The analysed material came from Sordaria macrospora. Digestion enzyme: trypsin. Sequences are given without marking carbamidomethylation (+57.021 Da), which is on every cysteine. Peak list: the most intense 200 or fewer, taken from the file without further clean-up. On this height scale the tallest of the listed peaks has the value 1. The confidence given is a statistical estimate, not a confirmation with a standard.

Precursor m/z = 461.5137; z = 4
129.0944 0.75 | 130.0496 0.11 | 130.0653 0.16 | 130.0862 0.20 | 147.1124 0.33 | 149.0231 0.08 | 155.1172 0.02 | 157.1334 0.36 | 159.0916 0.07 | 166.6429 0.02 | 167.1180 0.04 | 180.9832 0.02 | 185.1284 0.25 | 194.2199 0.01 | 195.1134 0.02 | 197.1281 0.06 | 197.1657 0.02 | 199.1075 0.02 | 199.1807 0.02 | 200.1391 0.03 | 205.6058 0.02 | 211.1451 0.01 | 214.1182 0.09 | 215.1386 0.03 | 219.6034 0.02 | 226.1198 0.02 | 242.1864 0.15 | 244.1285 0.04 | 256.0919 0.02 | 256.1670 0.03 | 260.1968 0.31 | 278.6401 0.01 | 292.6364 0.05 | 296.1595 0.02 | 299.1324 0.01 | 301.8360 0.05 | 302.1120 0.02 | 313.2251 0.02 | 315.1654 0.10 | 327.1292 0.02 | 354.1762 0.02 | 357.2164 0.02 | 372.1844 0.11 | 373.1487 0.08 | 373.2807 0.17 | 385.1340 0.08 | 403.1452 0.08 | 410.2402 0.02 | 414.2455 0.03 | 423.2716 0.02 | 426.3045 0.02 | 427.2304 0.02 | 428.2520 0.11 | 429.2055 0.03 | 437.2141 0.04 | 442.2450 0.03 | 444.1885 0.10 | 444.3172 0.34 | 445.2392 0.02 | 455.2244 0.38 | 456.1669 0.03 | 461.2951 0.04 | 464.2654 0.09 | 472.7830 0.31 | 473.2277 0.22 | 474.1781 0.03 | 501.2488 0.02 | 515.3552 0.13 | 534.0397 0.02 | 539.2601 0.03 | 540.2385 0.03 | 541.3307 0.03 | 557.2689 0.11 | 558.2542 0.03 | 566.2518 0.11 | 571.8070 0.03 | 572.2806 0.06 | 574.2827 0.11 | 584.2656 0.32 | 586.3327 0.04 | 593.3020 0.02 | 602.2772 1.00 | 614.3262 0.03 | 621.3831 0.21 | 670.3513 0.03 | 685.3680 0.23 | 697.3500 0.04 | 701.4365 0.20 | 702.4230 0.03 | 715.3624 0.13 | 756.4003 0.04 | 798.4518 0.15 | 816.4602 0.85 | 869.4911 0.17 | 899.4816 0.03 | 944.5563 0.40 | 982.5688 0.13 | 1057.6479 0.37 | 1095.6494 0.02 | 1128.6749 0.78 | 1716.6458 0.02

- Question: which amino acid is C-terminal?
  Lysine, i.e. K.

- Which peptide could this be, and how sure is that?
  KADGTEIALKDWAALIK
ID confidence: firm

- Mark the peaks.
  130.0862: y1-NH3, 147.1124: y1, 157.1334: int IA-CO, 159.0916: imm. W, 185.1284: int IA, 200.1391: b2, 242.1864: y2-H2O, 244.1285: int KD, 256.1670: int AAL, 260.1968: y2, 292.6364: b6-H2O++, 302.1120: int DW, 313.2251: int ALK, 315.1654: b3, 354.1762: b4-H2O, 372.1844: b4, 373.1487: int DWA, 373.2807: y3, 403.1452: int DGTE, 426.3045: y4-H2O, 428.2520: int ALKD, 442.2450: int WAAL, 444.1885: int DWAA, 444.3172: y4, 455.2244: b5-H2O, 464.2654: y8-NH3++, 472.7830: y8++, 501.2488: int KDWA, 515.3552: y5, 571.8070: b11++, 574.2827: a6, 584.2656: b6-H2O, 602.2772: b6, 621.3831: y11++, 697.3500: b7-H2O, 701.4365: y6, 715.3624: b7, 798.4518: y7-H2O, 816.4602: y7, 899.4816: b9, 944.5563: y8, 1057.6479: y9, 1128.6749: y10

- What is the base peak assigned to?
  That peak, m/z 602.2772, is b6: the first 6 residues (KADGTE), charge 1+.

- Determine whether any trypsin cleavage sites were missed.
  2 (after K1 and K10).